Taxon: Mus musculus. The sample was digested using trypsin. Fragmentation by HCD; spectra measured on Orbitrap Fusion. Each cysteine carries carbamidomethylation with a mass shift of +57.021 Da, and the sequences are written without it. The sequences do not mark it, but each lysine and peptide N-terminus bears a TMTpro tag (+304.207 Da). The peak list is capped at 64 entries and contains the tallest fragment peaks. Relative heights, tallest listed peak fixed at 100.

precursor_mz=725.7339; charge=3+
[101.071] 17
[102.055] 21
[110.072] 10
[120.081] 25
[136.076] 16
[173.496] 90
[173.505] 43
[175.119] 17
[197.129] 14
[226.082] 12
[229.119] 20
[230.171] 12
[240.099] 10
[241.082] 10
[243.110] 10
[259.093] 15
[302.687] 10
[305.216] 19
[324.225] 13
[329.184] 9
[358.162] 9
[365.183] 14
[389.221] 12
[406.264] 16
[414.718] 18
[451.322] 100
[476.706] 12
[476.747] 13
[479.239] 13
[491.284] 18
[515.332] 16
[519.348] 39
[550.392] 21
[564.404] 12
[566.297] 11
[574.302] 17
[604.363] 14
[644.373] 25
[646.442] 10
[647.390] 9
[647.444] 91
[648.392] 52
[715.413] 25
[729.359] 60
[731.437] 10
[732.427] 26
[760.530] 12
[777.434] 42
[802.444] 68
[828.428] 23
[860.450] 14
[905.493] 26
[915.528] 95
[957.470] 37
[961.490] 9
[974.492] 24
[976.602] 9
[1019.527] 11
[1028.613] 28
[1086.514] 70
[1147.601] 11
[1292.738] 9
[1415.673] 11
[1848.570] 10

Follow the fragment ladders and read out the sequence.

Converting the precursor at m/z 725.7339 (3+) to neutral mass gives 2174.180 Da.

We read the y series from the C-terminus, starting from water plus a proton (19.018):
y1 175.119: +156.101 = R
y(n) 515.332: +340.213 = a gap of unknown composition
y(n) 644.373: +129.041 = E
y(n) 715.413: +71.040 = A
y(n) 802.444: +87.031 = S
y(n) 915.528: +113.084 = L/I
y(n) 1028.613: +113.085 = L/I
Last y -> MH+ (whole peptide): 1146.57 = a gap of unknown composition

b series from the N-terminal end, starting value H+ (1.007):
b1 406.264: +405.257 = T with the terminal +304.21
b2 519.348: +113.084 = L/I
b3 648.392: +129.044 = E
b4 777.434: +129.042 = E
b5 905.493: +128.059 = Q
b7 1147.601: +242.108 = a gap that may be E + L/I, or N + Q (this step gives no order)

From these steps alone: TLEEQ[242.108 Da]LLSAE[340.213 Da]R. Each L may be isoleucine.

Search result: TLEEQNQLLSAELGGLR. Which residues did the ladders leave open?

NQ accounts for the 242.108 gap (calc. 242.102).
LGGL accounts for the 340.213 gap (calc. 340.211).
The peptide's calculated mass is 2174.187 Da.

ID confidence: very high
Identified fragments: 101.071 [Q immonium]; 102.055 [E immonium]; 175.119 [y1]; 305.216 [whole tag]; 406.264 [b1]; 515.332 [y5]; 519.348 [b2]; 644.373 [y6]; 648.392 [b3]; 715.413 [y7]; 777.434 [b4]; 802.444 [y8]; 905.493 [b5]; 915.528 [y9]; 1028.613 [y10]; 1147.601 [b7]